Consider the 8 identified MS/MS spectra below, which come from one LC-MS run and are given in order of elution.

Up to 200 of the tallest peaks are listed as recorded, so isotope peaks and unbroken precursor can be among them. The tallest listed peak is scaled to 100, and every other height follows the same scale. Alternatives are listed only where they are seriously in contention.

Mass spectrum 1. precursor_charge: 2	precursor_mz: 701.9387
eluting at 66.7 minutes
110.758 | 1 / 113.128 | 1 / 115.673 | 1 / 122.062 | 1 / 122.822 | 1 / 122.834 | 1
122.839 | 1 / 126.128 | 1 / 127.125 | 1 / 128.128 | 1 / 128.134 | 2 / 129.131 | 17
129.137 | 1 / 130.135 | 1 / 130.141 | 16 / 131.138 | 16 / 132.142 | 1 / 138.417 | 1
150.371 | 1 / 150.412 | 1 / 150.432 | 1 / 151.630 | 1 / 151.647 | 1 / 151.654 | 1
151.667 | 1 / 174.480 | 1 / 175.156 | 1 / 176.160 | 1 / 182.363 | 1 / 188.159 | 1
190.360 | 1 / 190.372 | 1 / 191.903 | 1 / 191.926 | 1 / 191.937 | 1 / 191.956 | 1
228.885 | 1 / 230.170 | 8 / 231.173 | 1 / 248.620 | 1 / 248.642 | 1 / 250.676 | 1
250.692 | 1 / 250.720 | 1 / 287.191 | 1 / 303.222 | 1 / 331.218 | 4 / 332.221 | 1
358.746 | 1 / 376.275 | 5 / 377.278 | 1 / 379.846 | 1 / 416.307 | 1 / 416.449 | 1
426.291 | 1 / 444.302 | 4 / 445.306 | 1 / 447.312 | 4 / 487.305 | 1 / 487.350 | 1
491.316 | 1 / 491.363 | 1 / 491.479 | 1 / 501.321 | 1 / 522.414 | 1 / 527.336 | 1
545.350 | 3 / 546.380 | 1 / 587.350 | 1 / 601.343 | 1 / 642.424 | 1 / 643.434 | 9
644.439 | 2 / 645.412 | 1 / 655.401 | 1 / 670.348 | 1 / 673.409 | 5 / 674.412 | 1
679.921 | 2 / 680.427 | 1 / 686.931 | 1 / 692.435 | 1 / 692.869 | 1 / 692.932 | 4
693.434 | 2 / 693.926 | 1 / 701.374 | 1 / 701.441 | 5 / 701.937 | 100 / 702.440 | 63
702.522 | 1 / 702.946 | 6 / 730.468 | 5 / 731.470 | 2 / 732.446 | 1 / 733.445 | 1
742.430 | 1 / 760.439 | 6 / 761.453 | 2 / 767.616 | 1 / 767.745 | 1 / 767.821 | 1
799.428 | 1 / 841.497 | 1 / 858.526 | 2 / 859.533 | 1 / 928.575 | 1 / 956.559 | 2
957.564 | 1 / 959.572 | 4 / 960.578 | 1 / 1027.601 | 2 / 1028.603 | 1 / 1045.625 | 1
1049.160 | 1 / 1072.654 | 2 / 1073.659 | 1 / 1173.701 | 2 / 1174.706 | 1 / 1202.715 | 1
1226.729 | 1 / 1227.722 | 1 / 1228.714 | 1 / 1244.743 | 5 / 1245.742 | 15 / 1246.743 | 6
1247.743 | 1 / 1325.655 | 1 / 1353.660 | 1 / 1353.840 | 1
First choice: [TMT6plex]-TLTQSPVAK[TMT6plex]
Chance of being right: 99%
Runners-up: nothing close
Chemical formula: C57[13C]8H113N13[15N]2O18
Calculated mass: 1401.8597 Da
Explained intensity: 80%
Assigned peaks: 376.275 -> y1; 447.312 -> y2; 546.380 -> y3; 643.434 -> y4; 730.468 -> y5; 858.526 -> y6; 959.572 -> y7; 1072.654 -> y8; 331.218 -> b1; 444.302 -> b2; 545.350 -> b3; 673.409 -> b4; 760.439 -> b5; 956.559 -> b7; 1027.601 -> b8; 841.497 -> y6-NH3; 426.291 -> b2-H2O; 527.336 -> b3-H2O; 655.401 -> b4-H2O; 742.430 -> b5-H2O; 303.222 -> a1; 416.307 -> a2; 645.412 -> a4; 732.446 -> a5; 692.932 -> prec-H2O++; 701.937 -> prec++; 230.170 -> cleaved tag; 126.128 -> reporter; 127.125 -> reporter; 128.128 -> reporter; 128.134 -> reporter; 129.131 -> reporter; 129.137 -> reporter; 130.135 -> reporter; 130.141 -> reporter; 131.138 -> reporter; 132.142 -> reporter isotope; 231.173 -> cleaved tag isotope; 332.221 -> b1 isotope; 377.278 -> y1 isotope; 445.306 -> b2 isotope; 644.439 -> y4 isotope; 674.412 -> b4 isotope; 693.434 -> prec-H2O++ isotope; 702.440 -> prec++ isotope; 702.946 -> prec++ 2nd isotope; 731.470 -> y5 isotope; 733.445 -> a5 isotope; 859.533 -> y6 isotope; 957.564 -> b7 isotope; 960.578 -> y7 isotope; 1028.603 -> b8 isotope; 1073.659 -> y8 isotope

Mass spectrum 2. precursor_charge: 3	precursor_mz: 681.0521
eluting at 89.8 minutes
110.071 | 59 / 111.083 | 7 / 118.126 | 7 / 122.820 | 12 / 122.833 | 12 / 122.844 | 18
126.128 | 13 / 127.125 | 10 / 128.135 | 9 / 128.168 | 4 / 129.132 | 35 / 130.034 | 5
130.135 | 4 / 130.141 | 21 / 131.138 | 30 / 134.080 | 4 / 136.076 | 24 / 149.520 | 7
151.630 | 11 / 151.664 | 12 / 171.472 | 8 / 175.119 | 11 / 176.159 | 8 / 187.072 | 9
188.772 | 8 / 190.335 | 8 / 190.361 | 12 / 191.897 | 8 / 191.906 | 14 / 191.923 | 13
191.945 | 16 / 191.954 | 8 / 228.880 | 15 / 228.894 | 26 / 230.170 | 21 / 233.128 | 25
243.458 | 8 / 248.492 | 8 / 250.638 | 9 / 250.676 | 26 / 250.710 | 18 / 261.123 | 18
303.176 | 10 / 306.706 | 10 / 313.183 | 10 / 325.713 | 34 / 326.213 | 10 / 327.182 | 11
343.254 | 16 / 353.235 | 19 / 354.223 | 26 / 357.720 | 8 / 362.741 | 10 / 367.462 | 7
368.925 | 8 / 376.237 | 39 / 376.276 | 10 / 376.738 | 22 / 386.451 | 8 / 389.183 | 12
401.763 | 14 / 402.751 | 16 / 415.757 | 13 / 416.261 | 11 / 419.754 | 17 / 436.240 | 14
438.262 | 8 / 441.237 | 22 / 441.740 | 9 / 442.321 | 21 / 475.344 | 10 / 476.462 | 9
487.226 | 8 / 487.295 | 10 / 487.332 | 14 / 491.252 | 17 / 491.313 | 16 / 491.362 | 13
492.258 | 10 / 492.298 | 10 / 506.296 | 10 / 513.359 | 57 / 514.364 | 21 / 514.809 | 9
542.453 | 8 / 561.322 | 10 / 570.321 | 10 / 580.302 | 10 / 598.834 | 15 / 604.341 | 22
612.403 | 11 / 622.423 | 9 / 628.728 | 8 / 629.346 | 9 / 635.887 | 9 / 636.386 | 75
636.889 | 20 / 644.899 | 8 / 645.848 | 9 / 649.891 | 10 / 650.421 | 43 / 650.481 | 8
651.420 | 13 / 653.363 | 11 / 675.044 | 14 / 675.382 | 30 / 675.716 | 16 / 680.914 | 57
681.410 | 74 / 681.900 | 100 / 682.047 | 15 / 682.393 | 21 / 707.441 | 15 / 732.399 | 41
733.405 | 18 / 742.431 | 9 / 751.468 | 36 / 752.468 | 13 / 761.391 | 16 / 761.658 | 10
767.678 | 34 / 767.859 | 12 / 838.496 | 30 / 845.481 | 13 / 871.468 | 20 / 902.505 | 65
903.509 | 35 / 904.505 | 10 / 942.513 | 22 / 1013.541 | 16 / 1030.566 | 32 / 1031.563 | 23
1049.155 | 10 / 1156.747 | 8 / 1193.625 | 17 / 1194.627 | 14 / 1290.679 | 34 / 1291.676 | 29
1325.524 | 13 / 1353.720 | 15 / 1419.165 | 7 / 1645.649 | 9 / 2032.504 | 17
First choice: [TMT6plex]-LVAHTPYQGIQLTSAGR
Chance of being right: 99%
Runners-up: nothing close
Chemical formula: C88[13C]4H150N25[15N]O26
Calculated mass: 2040.1319 Da
Explained intensity: 46%
Protein match: Manganese transport regulator (BWR10_03545, A0A0E3D232)
Assigned peaks: 175.119 -> y1; 303.176 -> y3; 491.252 -> y5; 604.341 -> y6; 732.399 -> y7; 845.481 -> y8; 902.505 -> y9; 1030.566 -> y10; 1193.625 -> y11; 1290.679 -> y12; 645.848 -> y12++; 343.254 -> b1; 442.321 -> b2; 513.359 -> b3; 650.421 -> b4; 325.713 -> b4++; 751.468 -> b5; 376.237 -> b5++; 506.296 -> b7++; 570.321 -> b8++; 598.834 -> b9++; 1013.541 -> y10-NH3; 415.757 -> b6-H2O++; 561.322 -> b8-H2O++; 622.423 -> a4; 675.044 -> prec-H2O+++; 675.382 -> prec-NH3+++; 233.128 -> int PY-CO; 261.123 -> int PY; 389.183 -> int PYQ; 110.071 -> immonium H; 136.076 -> immonium Y; 230.170 -> cleaved tag; 126.128 -> reporter; 127.125 -> reporter; 128.135 -> reporter; 129.132 -> reporter; 130.135 -> reporter; 130.141 -> reporter; 131.138 -> reporter; 326.213 -> b4++ isotope; 376.738 -> b5++ isotope; 416.261 -> b6-H2O++ isotope; 492.258 -> y5 isotope; 514.364 -> b3 isotope; 651.420 -> b4 isotope; 675.716 -> prec-NH3+++ isotope; 733.405 -> y7 isotope; 752.468 -> b5 isotope; 903.509 -> y9 isotope; 904.505 -> y9 2nd isotope; 1031.563 -> y10 isotope; 1194.627 -> y11 isotope; 1291.676 -> y12 isotope

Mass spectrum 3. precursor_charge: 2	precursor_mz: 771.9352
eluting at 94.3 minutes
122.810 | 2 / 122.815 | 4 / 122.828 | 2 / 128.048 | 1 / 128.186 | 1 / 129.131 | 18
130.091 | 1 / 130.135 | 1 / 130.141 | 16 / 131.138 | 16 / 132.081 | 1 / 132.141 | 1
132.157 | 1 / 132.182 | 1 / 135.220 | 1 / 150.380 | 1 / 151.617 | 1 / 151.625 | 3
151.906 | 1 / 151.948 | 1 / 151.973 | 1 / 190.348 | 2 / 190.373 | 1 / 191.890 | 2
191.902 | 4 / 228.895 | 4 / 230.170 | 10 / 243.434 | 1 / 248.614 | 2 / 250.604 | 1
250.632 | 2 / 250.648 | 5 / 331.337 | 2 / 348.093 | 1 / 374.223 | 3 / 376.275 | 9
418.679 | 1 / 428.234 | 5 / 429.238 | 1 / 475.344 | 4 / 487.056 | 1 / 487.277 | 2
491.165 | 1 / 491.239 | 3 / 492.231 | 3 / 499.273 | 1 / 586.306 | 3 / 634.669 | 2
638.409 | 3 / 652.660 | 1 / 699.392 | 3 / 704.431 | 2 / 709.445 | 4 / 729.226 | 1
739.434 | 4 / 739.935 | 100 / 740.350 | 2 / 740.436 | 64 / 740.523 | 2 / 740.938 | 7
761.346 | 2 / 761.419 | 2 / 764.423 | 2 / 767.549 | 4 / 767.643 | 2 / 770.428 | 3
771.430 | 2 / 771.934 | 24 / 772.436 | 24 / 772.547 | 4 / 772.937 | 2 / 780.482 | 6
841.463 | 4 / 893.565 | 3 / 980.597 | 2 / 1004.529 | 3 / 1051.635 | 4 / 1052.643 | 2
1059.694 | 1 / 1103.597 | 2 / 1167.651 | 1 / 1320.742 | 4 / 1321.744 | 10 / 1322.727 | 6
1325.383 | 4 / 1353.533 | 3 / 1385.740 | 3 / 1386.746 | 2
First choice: [TMT6plex]-M[Oxidation]DASIAAYVK[TMT6plex]
Chance of being right: 90%
Runners-up: nothing close
Chemical formula: C63[13C]8H117N13[15N]2O20S
Calculated mass: 1541.8529 Da
Explained intensity: 74%
Protein match: Cell shape-determining protein MreB (mreB, A0A0E3CNI2)
Assigned peaks: 376.275 -> y1; 475.344 -> y2; 638.409 -> y3; 709.445 -> y4; 780.482 -> y5; 893.565 -> y6; 980.597 -> y7; 1051.635 -> y8; 492.231 -> b2; 428.234 -> b2-CH4SO; 499.273 -> b3-CH4SO; 586.306 -> b4-CH4SO; 699.392 -> b5-CH4SO; 770.428 -> b6-CH4SO; 841.463 -> b7-CH4SO; 1004.529 -> b8-CH4SO; 1103.597 -> b9-CH4SO; 739.935 -> prec-CH4SO++; 771.934 -> prec++; 230.170 -> cleaved tag; 129.131 -> reporter; 130.135 -> reporter; 130.141 -> reporter; 131.138 -> reporter; 132.141 -> reporter isotope; 429.238 -> b2-CH4SO isotope; 740.436 -> prec-CH4SO++ isotope; 740.938 -> prec-CH4SO++ 2nd isotope; 771.430 -> b6-CH4SO isotope; 772.436 -> prec++ isotope; 772.937 -> prec++ 2nd isotope; 1052.643 -> y8 isotope

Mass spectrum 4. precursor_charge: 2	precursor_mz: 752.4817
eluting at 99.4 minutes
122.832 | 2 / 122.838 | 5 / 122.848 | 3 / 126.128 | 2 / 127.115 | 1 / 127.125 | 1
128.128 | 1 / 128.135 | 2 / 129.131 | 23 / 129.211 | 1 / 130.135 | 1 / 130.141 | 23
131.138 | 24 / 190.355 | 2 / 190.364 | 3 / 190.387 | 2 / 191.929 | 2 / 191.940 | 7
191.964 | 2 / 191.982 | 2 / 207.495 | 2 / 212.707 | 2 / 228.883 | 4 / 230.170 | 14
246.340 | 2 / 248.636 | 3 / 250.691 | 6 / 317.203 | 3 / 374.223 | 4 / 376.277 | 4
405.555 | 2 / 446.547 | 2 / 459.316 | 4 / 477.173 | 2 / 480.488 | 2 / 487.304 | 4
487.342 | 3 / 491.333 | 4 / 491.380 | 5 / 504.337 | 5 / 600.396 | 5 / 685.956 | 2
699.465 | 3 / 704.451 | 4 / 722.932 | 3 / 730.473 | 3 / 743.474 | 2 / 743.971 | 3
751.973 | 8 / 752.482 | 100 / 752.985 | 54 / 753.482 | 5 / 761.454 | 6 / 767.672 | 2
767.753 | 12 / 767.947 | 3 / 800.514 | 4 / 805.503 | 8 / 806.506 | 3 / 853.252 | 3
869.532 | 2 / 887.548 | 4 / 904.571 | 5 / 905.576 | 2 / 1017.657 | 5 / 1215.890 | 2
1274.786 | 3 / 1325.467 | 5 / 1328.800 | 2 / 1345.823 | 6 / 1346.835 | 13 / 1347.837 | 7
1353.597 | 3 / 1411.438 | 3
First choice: [TMT6plex]-SGIIVTSIQK[TMT6plex]
Chance of being right: 99%
Runners-up: nothing close
Chemical formula: C62[13C]8H124N14[15N]2O19
Calculated mass: 1502.9438 Da
Explained intensity: 67%
Assigned peaks: 376.277 -> y1; 504.337 -> y2; 704.451 -> y4; 805.503 -> y5; 904.571 -> y6; 1017.657 -> y7; 317.203 -> b1; 374.223 -> b2; 600.396 -> b4; 699.465 -> b5; 800.514 -> b6; 887.548 -> b7; 869.532 -> b7-H2O; 459.316 -> a3; 743.474 -> prec-H2O++; 743.971 -> prec-NH3++; 752.482 -> prec++; 230.170 -> cleaved tag; 126.128 -> reporter; 127.125 -> reporter; 128.128 -> reporter; 128.135 -> reporter; 129.131 -> reporter; 130.135 -> reporter; 130.141 -> reporter; 131.138 -> reporter; 752.985 -> prec++ isotope; 753.482 -> prec++ 2nd isotope; 806.506 -> y5 isotope; 905.576 -> y6 isotope

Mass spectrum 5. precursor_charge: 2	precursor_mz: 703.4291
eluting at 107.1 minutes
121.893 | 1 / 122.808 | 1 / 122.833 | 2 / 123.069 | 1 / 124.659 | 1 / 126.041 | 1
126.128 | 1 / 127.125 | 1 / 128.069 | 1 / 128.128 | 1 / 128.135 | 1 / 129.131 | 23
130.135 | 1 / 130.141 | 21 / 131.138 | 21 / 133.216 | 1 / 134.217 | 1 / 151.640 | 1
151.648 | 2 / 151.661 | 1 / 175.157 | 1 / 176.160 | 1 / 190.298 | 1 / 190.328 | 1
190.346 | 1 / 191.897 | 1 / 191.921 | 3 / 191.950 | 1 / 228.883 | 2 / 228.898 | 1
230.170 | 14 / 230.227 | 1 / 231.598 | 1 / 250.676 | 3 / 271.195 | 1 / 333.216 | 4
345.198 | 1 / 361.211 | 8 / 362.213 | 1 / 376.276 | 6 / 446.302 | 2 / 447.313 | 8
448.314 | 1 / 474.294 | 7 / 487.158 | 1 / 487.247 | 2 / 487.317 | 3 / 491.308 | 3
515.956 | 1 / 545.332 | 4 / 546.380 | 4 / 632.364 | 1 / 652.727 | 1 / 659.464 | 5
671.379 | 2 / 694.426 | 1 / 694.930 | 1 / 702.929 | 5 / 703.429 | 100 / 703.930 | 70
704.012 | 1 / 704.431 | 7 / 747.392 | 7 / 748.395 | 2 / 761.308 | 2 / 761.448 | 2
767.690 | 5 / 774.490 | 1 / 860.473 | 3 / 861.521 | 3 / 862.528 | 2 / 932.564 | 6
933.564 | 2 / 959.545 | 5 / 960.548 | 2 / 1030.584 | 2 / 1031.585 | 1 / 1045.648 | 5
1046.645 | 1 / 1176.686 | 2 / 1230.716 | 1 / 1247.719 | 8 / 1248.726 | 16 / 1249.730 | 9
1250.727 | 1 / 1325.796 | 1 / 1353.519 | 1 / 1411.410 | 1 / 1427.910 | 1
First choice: [TMT6plex]-MIASDLVAK[TMT6plex]
Chance of being right: 99%
Runners-up: nothing close
Chemical formula: C57[13C]8H114N12[15N]2O17S
Calculated mass: 1404.8416 Da
Explained intensity: 78%
Protein match: Arginine--tRNA ligase (argS, A0AAC9LYU3)
Assigned peaks: 376.276 -> y1; 447.313 -> y2; 546.380 -> y3; 659.464 -> y4; 774.490 -> y5; 861.521 -> y6; 932.564 -> y7; 1045.648 -> y8; 361.211 -> b1; 474.294 -> b2; 545.332 -> b3; 632.364 -> b4; 747.392 -> b5; 860.473 -> b6; 959.545 -> b7; 1030.584 -> b8; 333.216 -> a1; 446.302 -> a2; 694.426 -> prec-H2O++; 703.429 -> prec++; 230.170 -> cleaved tag; 126.128 -> reporter; 127.125 -> reporter; 128.128 -> reporter; 128.135 -> reporter; 129.131 -> reporter; 130.135 -> reporter; 130.141 -> reporter; 131.138 -> reporter; 362.213 -> b1 isotope; 448.314 -> y2 isotope; 694.930 -> prec-H2O++ isotope; 703.930 -> prec++ isotope; 704.431 -> prec++ 2nd isotope; 748.395 -> b5 isotope; 862.528 -> y6 isotope; 933.564 -> y7 isotope; 960.548 -> b7 isotope; 1031.585 -> b8 isotope; 1046.645 -> y8 isotope

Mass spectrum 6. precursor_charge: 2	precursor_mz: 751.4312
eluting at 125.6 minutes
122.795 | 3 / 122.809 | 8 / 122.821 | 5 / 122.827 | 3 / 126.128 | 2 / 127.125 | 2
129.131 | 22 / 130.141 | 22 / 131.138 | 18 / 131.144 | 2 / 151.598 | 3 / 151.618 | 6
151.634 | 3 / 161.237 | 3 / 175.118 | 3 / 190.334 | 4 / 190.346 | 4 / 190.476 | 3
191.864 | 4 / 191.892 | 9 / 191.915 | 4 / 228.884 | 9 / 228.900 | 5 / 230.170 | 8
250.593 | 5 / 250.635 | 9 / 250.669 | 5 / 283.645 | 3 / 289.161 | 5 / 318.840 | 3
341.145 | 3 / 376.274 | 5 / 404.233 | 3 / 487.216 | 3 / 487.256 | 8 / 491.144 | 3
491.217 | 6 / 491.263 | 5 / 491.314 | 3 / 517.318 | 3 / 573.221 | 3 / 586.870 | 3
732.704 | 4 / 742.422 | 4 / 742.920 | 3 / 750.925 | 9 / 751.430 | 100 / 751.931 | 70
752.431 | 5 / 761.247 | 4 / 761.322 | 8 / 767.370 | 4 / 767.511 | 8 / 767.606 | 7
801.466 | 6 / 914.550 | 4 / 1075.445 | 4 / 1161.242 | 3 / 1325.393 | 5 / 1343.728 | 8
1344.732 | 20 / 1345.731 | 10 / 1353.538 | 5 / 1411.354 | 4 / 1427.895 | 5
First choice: [TMT6plex]-SSLVNAILGENR
Chance of being right: 90%
Runners-up: nothing close
Chemical formula: C61[13C]4H113N18[15N]O21
Calculated mass: 1500.8463 Da
Explained intensity: 53%
Protein match: GTPase Der (der, A0A0E3CQD0)
Assigned peaks: 175.118 -> y1; 289.161 -> y2; 404.233 -> b2; 517.318 -> b3; 801.466 -> b6; 914.550 -> b7; 742.422 -> prec-H2O++; 751.430 -> prec++; 230.170 -> cleaved tag; 126.128 -> reporter; 127.125 -> reporter; 129.131 -> reporter; 130.141 -> reporter; 131.138 -> reporter; 131.144 -> reporter; 742.920 -> prec-H2O++ isotope; 751.931 -> prec++ isotope; 752.431 -> prec++ 2nd isotope

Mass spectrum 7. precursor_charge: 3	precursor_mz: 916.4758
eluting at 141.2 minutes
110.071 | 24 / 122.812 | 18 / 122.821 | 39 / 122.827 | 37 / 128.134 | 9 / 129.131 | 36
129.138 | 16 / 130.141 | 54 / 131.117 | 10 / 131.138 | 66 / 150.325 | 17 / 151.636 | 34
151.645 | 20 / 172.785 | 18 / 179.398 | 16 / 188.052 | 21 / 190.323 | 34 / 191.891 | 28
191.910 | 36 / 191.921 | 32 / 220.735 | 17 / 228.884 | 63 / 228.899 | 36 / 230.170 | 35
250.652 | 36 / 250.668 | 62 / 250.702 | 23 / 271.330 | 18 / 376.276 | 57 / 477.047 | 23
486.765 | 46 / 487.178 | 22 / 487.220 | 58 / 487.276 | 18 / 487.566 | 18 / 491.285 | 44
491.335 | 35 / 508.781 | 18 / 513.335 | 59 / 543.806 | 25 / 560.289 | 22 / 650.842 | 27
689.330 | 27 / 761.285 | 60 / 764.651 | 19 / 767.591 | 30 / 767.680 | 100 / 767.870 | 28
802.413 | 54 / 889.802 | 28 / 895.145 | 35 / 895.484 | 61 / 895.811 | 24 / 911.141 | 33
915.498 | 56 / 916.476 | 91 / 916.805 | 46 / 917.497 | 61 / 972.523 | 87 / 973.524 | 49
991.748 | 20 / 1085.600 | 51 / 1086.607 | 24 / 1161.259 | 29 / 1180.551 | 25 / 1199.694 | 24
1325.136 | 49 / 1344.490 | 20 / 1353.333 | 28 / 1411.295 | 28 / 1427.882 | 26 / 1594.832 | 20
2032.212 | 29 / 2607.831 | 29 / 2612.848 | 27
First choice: [TMT6plex]-SQDELIGLLADM[Oxidation]AENNFQHK[TMT6plex]
Chance of being right: 90%
Runners-up: nothing close
Chemical formula: C113[13C]8H193N29[15N]2O39S
Calculated mass: 2746.4002 Da
Explained intensity: 36%
Protein match: Protein translocase subunit SecA (secA, A0A508Z065)
Assigned peaks: 376.276 -> y1; 513.335 -> y2; 508.781 -> y6++; 560.289 -> b3; 689.330 -> b4; 802.413 -> b5; 972.523 -> b7; 1085.600 -> b8; 895.145 -> prec-CH4SO+++; 916.476 -> prec+++; 110.071 -> immonium H; 230.170 -> cleaved tag; 128.134 -> reporter; 129.131 -> reporter; 129.138 -> reporter; 130.141 -> reporter; 131.138 -> reporter; 895.484 -> prec-CH4SO+++ isotope; 895.811 -> prec-CH4SO+++ 2nd isotope; 916.805 -> prec+++ isotope; 973.524 -> b7 isotope; 1086.607 -> b8 isotope

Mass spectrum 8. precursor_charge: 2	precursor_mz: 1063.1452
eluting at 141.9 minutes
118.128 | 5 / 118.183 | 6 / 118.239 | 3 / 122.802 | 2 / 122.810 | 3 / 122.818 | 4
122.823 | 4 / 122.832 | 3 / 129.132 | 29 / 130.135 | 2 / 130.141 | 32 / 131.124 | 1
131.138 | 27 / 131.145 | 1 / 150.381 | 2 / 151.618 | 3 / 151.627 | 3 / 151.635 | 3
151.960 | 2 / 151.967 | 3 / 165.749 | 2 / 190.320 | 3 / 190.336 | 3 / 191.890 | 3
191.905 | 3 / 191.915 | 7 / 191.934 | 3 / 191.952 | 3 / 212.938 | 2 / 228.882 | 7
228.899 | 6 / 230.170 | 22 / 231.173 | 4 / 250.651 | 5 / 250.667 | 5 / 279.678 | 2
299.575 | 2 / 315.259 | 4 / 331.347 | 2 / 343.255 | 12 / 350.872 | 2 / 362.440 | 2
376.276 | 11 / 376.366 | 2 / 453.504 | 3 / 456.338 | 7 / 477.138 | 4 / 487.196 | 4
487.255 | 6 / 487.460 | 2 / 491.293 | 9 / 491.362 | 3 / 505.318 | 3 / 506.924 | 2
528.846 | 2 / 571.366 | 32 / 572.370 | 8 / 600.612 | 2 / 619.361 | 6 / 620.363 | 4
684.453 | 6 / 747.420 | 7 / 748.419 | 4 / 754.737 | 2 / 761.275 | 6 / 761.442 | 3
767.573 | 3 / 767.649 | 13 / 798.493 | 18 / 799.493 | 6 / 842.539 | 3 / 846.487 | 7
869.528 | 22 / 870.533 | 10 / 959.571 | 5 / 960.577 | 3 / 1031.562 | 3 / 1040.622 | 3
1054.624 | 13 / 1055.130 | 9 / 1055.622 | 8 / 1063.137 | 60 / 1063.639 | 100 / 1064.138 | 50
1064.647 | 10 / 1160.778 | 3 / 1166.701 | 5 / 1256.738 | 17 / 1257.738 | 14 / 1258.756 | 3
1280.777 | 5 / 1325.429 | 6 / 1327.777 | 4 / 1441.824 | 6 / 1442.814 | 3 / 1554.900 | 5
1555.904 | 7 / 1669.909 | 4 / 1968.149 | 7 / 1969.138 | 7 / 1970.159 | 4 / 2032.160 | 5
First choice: [TMT6plex]-LLDLNAPSIIVQNEK[TMT6plex]
Chance of being right: 90%
Runners-up: nothing close
Chemical formula: C90[13C]8H167N21[15N]2O28
Calculated mass: 2124.2560 Da
Explained intensity: 71%
Protein match: DNA-directed RNA polymerase subunit beta' (rpoC, A0A508ZAW6)
Assigned peaks: 376.276 -> y1; 505.318 -> y2; 619.361 -> y3; 747.420 -> y4; 846.487 -> y5; 959.571 -> y6; 1256.738 -> y9; 1327.777 -> y10; 1441.824 -> y11; 1554.900 -> y12; 343.255 -> b1; 456.338 -> b2; 571.366 -> b3; 684.453 -> b4; 798.493 -> b5; 869.528 -> b6; 1166.701 -> b9; 315.259 -> a1; 1054.624 -> prec-NH3++; 1063.137 -> prec++; 230.170 -> cleaved tag; 129.132 -> reporter; 130.135 -> reporter; 130.141 -> reporter; 131.138 -> reporter; 131.145 -> reporter; 231.173 -> cleaved tag isotope; 572.370 -> b3 isotope; 620.363 -> y3 isotope; 748.419 -> y4 isotope; 799.493 -> b5 isotope; 870.533 -> b6 isotope; 960.577 -> y6 isotope; 1055.130 -> prec-NH3++ isotope; 1063.639 -> prec++ isotope; 1064.138 -> prec++ 2nd isotope; 1064.647 -> prec++ 3rd isotope; 1257.738 -> y9 isotope; 1555.904 -> y12 isotope

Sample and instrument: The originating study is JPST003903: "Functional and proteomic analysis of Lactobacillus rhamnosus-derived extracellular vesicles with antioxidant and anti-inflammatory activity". The sample comes from Lacticaseibacillus rhamnosus. Sample conditions: strain: BS-Pro-8 (KCTC 15876BP); material: bacterial vesicles (extracellular vesicles and cell-derived vesicles, pooled); method: TMT 6-plex, nano-LC C18, Orbitrap Exploris 480; tmt channels: extracellular vesicles and cell-derived vesicles. Protease used: trypsin. The fragmentation method was HCD.